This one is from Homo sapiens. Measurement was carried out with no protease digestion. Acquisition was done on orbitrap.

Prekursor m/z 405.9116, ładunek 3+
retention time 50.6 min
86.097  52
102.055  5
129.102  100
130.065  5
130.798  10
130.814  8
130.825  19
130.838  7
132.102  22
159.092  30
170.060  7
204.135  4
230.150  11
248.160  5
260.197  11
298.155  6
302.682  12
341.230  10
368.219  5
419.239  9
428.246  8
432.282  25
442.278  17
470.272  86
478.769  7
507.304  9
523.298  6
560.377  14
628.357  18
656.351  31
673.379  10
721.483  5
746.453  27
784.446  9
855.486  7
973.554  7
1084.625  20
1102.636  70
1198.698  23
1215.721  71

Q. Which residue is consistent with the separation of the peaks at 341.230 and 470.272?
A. Peak-to-peak difference 129.042; matches glutamate (E), residue mass 129.043.

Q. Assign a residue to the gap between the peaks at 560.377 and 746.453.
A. Gap: 186.076 | Match: tryptophan (W) | Residue mass: 186.079

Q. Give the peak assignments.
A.
86.097,imm L/I
102.055,imm E
132.102,y(1)
159.092,imm W
230.150,internal-TK
260.197,y(2)
341.230,b(3)
419.239,b(7)-H2O 2+
428.246,b(7) 2+
432.282,y(4)
442.278,a(4)
470.272,b(4)
478.769,b(8) 2+
560.377,y(5)
628.357,a(5)
656.351,b(5)
746.453,y(6)
784.446,b(6)
855.486,b(7)
1084.625,b(9)
1215.721,precursor

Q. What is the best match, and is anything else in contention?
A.
- RLAEWKATKL (0.99)

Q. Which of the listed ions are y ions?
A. y1, y2, y4, y5 and y6.

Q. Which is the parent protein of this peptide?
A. Phosducin-like protein 3 (PDCL3, Q9H2J4), residues 78 to 87.

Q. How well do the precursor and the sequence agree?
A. Theoretical m/z 405.9118; mass error -0.5 ppm.

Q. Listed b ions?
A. b3, b4, b5, b6, b7, b8 and b9.